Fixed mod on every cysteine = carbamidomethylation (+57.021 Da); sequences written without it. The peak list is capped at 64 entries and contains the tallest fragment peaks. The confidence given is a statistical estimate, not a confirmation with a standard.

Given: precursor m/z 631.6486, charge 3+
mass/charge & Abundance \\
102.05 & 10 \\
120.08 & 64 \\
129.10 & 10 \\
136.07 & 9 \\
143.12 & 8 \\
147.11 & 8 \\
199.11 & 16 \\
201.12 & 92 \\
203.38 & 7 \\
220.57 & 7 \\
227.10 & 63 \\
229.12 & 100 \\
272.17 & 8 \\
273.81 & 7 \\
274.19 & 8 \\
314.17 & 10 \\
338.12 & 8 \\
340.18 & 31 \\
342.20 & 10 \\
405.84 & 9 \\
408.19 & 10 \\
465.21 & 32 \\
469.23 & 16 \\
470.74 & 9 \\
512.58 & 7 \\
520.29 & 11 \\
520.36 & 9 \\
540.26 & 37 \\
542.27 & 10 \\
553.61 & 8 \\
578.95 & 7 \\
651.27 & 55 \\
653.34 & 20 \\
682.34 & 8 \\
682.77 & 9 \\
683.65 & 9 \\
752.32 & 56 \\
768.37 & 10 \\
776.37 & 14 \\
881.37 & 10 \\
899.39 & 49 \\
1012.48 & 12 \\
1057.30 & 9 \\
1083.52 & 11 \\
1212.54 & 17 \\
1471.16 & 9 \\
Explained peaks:
- 147.11: y_1 +K
- 408.19: y_3 +CT
- 465.21: y_4 +G
- 651.27: y_6 +GE
- 752.32: y_7 +T
- 899.39: y_8 +F
- 1012.48: y_9 +I
- 1083.52: y_10 +A
- 542.27: y_10^2
- 1212.54: y_11 +E
- 776.37: y_14^2 +PEI
- 229.12: b_2 +DL
- 342.20: b_3 +I
- 129.10: y_1-H2O
- 881.37: y_8-H2O
- 201.12: a_2
- 199.11: int(PE-CO)
- 227.10: int(PE)
- 314.17: int(IEA)
- 340.18: int(IPE)
- 469.23: int(PEIE)
- 540.26: int(PEIEA)
- 653.34: int(PEIEAI)
- 102.05: imm. E
- 120.08: imm. F
Putative peptide: DLIPEIEAIFTGEGCTK - secure
Modified residues: only the fixed ones; Formula: C83H133N19O29S; Monoisotopic mass: 1891.9237 Da; Precursor error: +0.1 ppm; Observed mass: 1891.924 Da

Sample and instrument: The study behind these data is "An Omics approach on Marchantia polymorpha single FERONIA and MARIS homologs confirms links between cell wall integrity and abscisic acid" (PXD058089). Taxonomy: Marchantia polymorpha. The sample: run type: fraction series; material: thallus with rhizoids; pooled conditions: Tak-1, Tak-2, Mpfer-1, Mpmri-1; extract: strong cation exchange fractionation; fraction: SCX fraction 5. Proteins were cut into peptides with trypsin. MS/MS on Q Exactive Plus, fragmentation by HCD.